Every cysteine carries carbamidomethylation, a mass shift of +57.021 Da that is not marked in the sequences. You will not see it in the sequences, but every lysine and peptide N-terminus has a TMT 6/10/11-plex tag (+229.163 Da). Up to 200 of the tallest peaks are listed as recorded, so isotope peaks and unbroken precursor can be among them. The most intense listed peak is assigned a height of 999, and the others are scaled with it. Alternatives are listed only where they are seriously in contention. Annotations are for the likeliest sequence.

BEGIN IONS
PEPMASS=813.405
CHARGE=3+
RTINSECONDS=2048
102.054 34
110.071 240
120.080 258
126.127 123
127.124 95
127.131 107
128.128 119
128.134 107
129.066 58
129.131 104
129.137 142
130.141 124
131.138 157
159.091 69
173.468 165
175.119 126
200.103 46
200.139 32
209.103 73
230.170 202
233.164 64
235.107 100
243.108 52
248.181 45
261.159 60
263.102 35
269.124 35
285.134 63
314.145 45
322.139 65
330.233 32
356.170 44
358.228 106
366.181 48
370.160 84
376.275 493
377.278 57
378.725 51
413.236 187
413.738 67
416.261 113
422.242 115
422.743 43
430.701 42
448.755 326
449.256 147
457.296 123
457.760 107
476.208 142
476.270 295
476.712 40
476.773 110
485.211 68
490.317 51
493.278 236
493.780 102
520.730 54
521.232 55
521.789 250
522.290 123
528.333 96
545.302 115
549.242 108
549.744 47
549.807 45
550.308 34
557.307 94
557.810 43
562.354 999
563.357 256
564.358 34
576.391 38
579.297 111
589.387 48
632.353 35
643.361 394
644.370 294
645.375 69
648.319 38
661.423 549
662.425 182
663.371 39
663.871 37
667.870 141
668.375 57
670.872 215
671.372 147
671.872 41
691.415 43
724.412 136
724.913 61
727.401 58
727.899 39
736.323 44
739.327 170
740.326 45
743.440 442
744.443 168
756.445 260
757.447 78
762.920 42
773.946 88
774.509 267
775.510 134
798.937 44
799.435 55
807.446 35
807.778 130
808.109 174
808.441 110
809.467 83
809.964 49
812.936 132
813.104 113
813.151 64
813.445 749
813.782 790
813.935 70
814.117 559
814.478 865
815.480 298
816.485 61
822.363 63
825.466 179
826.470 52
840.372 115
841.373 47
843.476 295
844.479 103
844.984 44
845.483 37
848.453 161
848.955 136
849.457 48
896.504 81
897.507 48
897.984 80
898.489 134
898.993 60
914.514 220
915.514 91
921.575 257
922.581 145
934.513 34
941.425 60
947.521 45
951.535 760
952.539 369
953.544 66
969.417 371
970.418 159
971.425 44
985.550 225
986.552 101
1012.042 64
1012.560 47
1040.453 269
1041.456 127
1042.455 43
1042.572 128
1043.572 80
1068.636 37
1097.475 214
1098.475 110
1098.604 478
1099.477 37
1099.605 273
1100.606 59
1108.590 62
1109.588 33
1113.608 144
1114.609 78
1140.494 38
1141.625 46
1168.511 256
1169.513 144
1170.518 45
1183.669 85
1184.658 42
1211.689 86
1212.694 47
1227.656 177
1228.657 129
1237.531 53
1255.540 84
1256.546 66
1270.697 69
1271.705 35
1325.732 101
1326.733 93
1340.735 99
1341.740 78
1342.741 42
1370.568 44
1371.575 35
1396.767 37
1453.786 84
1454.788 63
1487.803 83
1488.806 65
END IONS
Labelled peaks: 102.054 (imm. E), 120.080 (imm. F), 126.127 (reporter ion), 127.124 (reporter ion), 127.131 (reporter ion), 128.128 (reporter ion), 128.134 (reporter ion), 129.131 (reporter ion), 129.137 (reporter ion), 130.141 (reporter ion), 131.138 (reporter ion), 159.091 (imm. W), 200.103 (internal AGA), 230.170 (whole tag), 376.275 (y1), 377.278 (y1 13C), 562.354 (y2), 563.357 (y2 13C), 564.358 (y2 13C2), 579.297 (b3), 661.423 (y3), 662.425 (y3 13C), 739.327 (b4), 740.326 (b4 13C), 774.509 (y4), 775.510 (y4 13C), 822.363 (b5-H2O), 840.372 (b5), 841.373 (b5 13C), 921.575 (y5), 922.581 (y5 13C), 941.425 (a6), 969.417 (b6), 970.418 (b6 13C), 971.425 (b6 13C2), 1040.453 (b7), 1041.456 (b7 13C), 1042.455 (b7 13C2), 1068.636 (y6), 1097.475 (b8), 1098.475 (b8 13C), 1099.477 (b8 13C2), 1168.511 (b9), 1169.513 (b9 13C), 1170.518 (b9 13C2), 1183.669 (y7), 1237.531 (b10-H2O), 1255.540 (b10), 1256.546 (b10 13C), 1270.697 (y8), 1271.705 (y8 13C), 1370.568 (b11), 1371.575 (b11 13C)
First choice: EGYCTEAGASN[Deamidated]FFLVWK
Estimated probability: 0.98
PTMs: deamidation on N11
Chemical formula: C107[13C]8H166N22[15N]2O32S
Monoisotopic mass: 2437.2030 Da
Matched intensity: 30%
Source protein: Branched-chain-amino-acid aminotransferase (CTHT_0062930, G0SE93)
Position in protein: 274-290
Taxon: Chaetomium thermophilum
Precursor neutral mass: 2437.193 Da
Order not shown by the fragments: E1-Y3

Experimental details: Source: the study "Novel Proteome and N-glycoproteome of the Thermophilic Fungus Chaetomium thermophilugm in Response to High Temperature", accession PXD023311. The sample was sourced from Thermochaetoides thermophila. Sample conditions: strain: CGMCC 3.17990; material: mycelium; medium: CCM medium; time: 3 days growth; temperature: 30, 50 and 55 °C mixed in one TMT set; fraction: 2. Cleaved with trypsin. Acquisition details: instrument Q Exactive Plus, fragmentation HCD.